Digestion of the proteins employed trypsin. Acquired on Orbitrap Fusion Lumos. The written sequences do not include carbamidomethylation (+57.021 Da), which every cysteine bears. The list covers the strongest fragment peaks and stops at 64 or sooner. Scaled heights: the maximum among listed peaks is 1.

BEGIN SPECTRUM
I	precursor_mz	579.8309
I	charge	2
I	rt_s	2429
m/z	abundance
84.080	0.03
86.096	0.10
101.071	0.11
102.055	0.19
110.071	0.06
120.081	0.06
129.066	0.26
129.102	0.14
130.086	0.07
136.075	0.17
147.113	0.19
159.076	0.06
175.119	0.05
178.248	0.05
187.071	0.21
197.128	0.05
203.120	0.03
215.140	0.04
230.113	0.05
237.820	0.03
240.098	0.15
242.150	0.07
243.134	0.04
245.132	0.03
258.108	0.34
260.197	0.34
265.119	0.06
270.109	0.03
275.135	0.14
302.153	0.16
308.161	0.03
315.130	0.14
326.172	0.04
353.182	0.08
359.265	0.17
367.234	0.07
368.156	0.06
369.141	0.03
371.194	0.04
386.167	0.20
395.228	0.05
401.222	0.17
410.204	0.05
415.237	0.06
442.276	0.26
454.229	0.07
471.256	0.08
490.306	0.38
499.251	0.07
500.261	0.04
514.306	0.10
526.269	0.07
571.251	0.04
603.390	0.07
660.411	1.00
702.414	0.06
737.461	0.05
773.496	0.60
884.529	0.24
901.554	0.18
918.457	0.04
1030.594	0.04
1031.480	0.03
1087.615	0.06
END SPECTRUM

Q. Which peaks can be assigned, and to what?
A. y6 (660.41), y7 (773.50), y4 (490.31), b3 (258.11), y2 (260.20), b2 (129.07), y8-NH3 (884.53), int(GE) (187.07), b4 (386.17), y1 (147.11), immonium E (102.06), y8 (901.55), int(GIMV) (401.22), y3 (359.27), int(GIM) (302.15), b3-H2O (240.10), int(GEQ) (315.13), y1-H2O (129.10), a2 (101.07), immonium L/I (86.10), a5 (471.26), int(EQL-H2O) (353.18), b5 (499.25), y1-NH3 (130.09), y5 (603.39), int(QL) (242.15), y10 (1087.62), int(LGIM) (415.24), int(GE-CO) (159.08), b4-H2O (368.16), a3 (230.11), y9 (1030.59), int(EQL) (371.19), immonium K-NH3 (84.08), int(IM) (245.13), b4-NH3 (369.14)

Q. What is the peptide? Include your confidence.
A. AGEQLGIMVLK (prob. 0.99)

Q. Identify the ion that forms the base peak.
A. Identity of m/z 660.411: y6 - the last 6 residues (GIMVLK), charge 1+.